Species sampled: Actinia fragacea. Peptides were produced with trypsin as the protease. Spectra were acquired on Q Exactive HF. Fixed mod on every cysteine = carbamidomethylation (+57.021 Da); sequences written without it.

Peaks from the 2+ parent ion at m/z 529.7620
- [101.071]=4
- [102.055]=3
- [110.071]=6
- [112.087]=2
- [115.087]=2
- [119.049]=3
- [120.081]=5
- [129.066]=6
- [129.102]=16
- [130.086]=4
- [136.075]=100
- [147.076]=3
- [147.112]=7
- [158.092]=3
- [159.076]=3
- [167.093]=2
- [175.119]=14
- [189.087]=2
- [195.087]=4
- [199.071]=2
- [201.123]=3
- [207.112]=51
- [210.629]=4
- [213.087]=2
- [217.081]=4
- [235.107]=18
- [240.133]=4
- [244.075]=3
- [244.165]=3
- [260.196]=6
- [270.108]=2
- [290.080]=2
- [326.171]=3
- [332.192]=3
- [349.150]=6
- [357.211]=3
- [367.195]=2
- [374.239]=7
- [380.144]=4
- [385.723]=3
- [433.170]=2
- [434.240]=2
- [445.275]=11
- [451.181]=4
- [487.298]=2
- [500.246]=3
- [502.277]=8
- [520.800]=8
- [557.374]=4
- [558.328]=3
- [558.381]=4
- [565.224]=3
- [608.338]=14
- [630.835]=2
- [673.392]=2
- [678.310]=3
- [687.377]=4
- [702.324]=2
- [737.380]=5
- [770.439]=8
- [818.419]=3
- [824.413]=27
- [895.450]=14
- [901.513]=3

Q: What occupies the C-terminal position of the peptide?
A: Lysine, written K.

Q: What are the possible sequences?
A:
1) YASEYANLK, probability 0.99

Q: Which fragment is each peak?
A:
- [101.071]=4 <?>
- [102.055]=3 <immonium E>
- [110.071]=6 <?>
- [112.087]=2 <?>
- [115.087]=2 <?>
- [119.049]=3 <?>
- [120.081]=5 <?>
- [129.066]=6 <?>
- [129.102]=16 <y1-18>
- [130.086]=4 <y1-17>
- [136.075]=100 <immonium Y>
- [147.076]=3 <?>
- [147.112]=7 <y1>
- [158.092]=3 <?>
- [159.076]=3 <int. AS>
- [167.093]=2 <?>
- [175.119]=14 <?>
- [189.087]=2 <int. SE-28>
- [195.087]=4 <?>
- [199.071]=2 <int. SE-18>
- [201.123]=3 <?>
- [207.112]=51 <a2>
- [210.629]=4 <?>
- [213.087]=2 <?>
- [217.081]=4 <int. SE>
- [235.107]=18 <b2>
- [240.133]=4 <?>
- [244.075]=3 <?>
- [244.165]=3 <?>
- [260.196]=6 <y2>
- [270.108]=2 <?>
- [290.080]=2 <?>
- [326.171]=3 <?>
- [332.192]=3 <?>
- [349.150]=6 <int. YAN>
- [357.211]=3 <y3-17>
- [367.195]=2 <?>
- [374.239]=7 <y3>
- [380.144]=4 <int. SEY>
- [385.723]=3 <?>
- [433.170]=2 <b4-18>
- [434.240]=2 <?>
- [445.275]=11 <y4>
- [451.181]=4 <b4>
- [487.298]=2 <?>
- [500.246]=3 <?>
- [502.277]=8 <?>
- [520.800]=8 <?>
- [557.374]=4 <?>
- [558.328]=3 <?>
- [558.381]=4 <?>
- [565.224]=3 <?>
- [608.338]=14 <y5>
- [630.835]=2 <?>
- [673.392]=2 <?>
- [678.310]=3 <?>
- [687.377]=4 <?>
- [702.324]=2 <?>
- [737.380]=5 <y6>
- [770.439]=8 <?>
- [818.419]=3 <?>
- [824.413]=27 <y7>
- [895.450]=14 <y8>
- [901.513]=3 <?>

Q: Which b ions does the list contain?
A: b2 and b4.